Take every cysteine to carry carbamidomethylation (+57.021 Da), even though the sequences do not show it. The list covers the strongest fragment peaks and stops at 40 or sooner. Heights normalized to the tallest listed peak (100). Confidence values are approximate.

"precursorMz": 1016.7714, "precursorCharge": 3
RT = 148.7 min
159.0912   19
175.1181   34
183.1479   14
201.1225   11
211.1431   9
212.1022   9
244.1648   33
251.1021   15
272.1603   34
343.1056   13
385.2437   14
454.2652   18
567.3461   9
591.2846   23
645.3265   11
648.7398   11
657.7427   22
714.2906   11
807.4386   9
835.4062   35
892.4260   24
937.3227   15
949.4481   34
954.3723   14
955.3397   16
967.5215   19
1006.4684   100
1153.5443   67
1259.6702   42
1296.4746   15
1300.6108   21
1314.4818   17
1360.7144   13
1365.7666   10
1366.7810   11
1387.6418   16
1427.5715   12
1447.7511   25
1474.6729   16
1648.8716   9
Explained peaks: none made
Candidate sequences: no confident match
Observed mass: 3047.292 Da

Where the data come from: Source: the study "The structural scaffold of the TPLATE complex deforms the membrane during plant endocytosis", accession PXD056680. The sample derives from Arabidopsis thaliana. The digesting enzyme was trypsin.